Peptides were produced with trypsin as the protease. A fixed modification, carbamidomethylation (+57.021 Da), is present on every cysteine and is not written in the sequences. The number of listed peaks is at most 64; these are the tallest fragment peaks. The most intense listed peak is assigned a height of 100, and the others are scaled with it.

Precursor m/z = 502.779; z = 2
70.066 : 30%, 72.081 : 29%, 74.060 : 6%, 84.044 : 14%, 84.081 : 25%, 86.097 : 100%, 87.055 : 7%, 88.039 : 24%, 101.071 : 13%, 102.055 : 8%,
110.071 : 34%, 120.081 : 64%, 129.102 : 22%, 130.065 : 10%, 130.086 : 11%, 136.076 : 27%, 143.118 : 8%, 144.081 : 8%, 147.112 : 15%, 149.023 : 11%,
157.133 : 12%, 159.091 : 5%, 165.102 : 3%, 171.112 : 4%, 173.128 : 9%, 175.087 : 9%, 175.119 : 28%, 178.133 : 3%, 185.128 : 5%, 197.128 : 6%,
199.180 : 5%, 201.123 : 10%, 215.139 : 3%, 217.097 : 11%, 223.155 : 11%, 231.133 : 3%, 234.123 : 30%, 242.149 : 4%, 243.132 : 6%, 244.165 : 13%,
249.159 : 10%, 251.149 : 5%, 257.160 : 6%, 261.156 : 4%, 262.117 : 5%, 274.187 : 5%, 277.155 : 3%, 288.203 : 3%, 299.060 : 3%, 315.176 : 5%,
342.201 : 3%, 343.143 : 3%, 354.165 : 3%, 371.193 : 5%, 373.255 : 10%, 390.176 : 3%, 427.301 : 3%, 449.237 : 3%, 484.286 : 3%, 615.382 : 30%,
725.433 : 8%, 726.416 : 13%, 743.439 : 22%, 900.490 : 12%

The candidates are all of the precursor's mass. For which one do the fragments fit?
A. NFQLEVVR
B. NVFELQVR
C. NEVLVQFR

The answer is NFQLEVVR, option A. Matched b and y ions stand at 7 for A, 2 for B and 1 for C.

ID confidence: secure
Peaks accounted for: y(1) (175.119); y(2) (274.187); y(3) (373.255); y(5) (615.382); y(6) (743.439); b(2) (262.117); b(3) (390.176); y(2)-NH3 (257.160); y(4)-H2O (484.286); y(6)-H2O (725.433); y(6)-NH3 (726.416); a(1) (87.055); a(2) (234.123); internal-LE-CO (215.139); internal-QL (242.149); internal-LE (243.132); internal-LEV (342.201); internal-QLE (371.193); immonium V (72.081); immonium E-H2O (84.044); immonium L/I (86.097); immonium Q (101.071); immonium E (102.055); immonium F (120.081)